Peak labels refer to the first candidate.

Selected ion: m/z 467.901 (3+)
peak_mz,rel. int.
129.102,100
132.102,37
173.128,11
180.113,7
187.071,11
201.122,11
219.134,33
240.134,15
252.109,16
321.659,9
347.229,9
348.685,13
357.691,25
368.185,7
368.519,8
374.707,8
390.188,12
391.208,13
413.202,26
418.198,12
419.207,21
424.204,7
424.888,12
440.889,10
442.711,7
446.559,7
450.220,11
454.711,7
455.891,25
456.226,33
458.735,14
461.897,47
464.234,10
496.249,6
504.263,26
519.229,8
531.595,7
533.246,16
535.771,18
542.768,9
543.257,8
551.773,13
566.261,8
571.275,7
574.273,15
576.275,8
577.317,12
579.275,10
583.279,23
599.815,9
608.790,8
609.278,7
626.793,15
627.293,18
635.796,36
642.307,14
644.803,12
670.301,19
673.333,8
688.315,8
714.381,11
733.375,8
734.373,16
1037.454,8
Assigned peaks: {"132.102": "y1", "219.134": "y2", "347.229": "y3", "577.317": "y5", "714.381": "y6", "357.691": "y6^2", "551.773": "y9^2", "368.185": "y9^3", "424.888": "y11^3", "187.071": "b2", "688.315": "b6", "635.796": "b11^2", "201.122": "y2-H2O", "348.685": "y6-H2O^2", "542.768": "y9-H2O^2", "543.257": "y9-NH3^2", "419.207": "b4-H2O", "533.246": "b5-H2O", "670.301": "b6-H2O", "454.711": "b8-H2O^2", "1037.454": "b9-H2O", "519.229": "b9-H2O^2", "583.279": "b10-H2O^2", "626.793": "b11-H2O^2", "627.293": "b11-NH3^2", "461.897": "prec-H2O^3", "252.109": "HN internal", "496.249": "HTEK internal", "368.519": "y9^3 M+1"}
Plausible peptides:
- EGLHNHHTEKSL 99%
Mods: none; Explained intensity: 47%; Bond coverage: 8 of 11; Neutral mass: 1400.681 Da; Specificity: one end was not made by the enzyme

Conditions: Sample organism: Homo sapiens. Protein digestion was performed with chymotrypsin. Peptides were fragmented with HCD and the spectra were recorded on Q Exactive.